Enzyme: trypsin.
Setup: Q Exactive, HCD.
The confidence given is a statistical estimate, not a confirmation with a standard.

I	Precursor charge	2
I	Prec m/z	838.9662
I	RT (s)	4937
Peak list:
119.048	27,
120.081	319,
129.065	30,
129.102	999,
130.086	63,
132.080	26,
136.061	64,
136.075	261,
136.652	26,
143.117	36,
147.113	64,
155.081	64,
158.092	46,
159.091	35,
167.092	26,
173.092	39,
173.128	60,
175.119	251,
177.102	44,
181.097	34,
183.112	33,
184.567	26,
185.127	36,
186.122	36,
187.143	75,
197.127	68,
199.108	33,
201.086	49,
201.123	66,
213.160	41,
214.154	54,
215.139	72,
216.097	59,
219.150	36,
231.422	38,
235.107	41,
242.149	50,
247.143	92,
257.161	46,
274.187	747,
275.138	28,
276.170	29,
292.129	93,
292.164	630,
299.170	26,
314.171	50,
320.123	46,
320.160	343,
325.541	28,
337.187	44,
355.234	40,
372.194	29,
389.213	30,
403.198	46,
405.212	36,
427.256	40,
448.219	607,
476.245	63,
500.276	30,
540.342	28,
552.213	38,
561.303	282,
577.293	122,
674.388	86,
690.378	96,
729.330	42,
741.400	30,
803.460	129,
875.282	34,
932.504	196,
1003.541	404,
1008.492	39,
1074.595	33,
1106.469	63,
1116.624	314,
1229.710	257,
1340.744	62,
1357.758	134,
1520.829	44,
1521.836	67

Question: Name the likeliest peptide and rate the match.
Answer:
1) [Carbamidomethyl]-VYQLLAELITSDVR	0.85
2) another sequence or form	0.15

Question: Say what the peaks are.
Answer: {"a1": 129.102, "imm Y": 136.075, "y1-NH3": 158.092, "internal-AE-CO": 173.092, "y1": 175.119, "internal-LA": 185.127, "internal-IT-CO": 187.143, "internal-IT-H2O": 197.127, "internal-AE": 201.086, "internal-QL-CO": 214.154, "internal-IT": 215.139, "internal-QL": 242.149, "y2-NH3": 257.161, "y2": 274.187, "internal-YQ": 292.129, "a2": 292.164, "internal-LAE": 314.171, "b2": 320.160, "internal-QLL": 355.234, "y3": 389.213, "internal-YQL": 405.212, "internal-LLAE": 427.256, "b3": 448.219, "y4": 476.245, "b4": 561.303, "y5": 577.293, "b5": 674.388, "y6": 690.378, "y7": 803.460, "y8": 932.504, "y9": 1003.541, "y10": 1116.624, "y11": 1229.710, "y12-NH3": 1340.744, "y12": 1357.758, "y13": 1520.829, "y13 iso1": 1521.836}

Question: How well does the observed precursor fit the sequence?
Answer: Taking 838.9645 as the calculated m/z, the error equals +2.0 ppm.

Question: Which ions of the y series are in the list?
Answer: y1, y2, y3, y4, y5, y6, y7, y8, y9, y10, y11, y12 and y13.